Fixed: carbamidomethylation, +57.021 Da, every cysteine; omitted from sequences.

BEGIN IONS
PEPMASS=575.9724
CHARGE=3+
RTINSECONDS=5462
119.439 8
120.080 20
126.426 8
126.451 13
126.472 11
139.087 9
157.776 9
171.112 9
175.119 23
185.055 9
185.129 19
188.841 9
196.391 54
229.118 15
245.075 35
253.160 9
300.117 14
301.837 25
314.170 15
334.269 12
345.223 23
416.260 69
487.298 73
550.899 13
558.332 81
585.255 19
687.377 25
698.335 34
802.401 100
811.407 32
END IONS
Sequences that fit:
  LPDSAVDLIDEAAAAVR, 99%
PTMs: none
Chemical formula: C74H124N20O27
Theoretical neutral mass: 1724.8945 Da
Precursor error: +0.5 ppm
Explained intensity: 63%
Bond coverage: 8 of 16
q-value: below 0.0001
Protein match: Clp R domain-containing protein (SMACR_08097, A0A8S8ZQW4)
Location: 405-421
Measured neutral mass: 1724.895 Da
Identified fragments:
171.112 → AV internal
175.119 → y1
229.118 → DL internal
245.075 → DE internal
300.117 → PDS internal
345.223 → y3
416.260 → y4
487.298 → y5
558.332 → y6
687.377 → y7
698.335 → b7
802.401 → y8

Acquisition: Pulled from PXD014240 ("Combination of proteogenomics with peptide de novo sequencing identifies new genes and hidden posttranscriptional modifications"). Organism of origin: Sordaria macrospora. Proteins were cut into peptides with trypsin.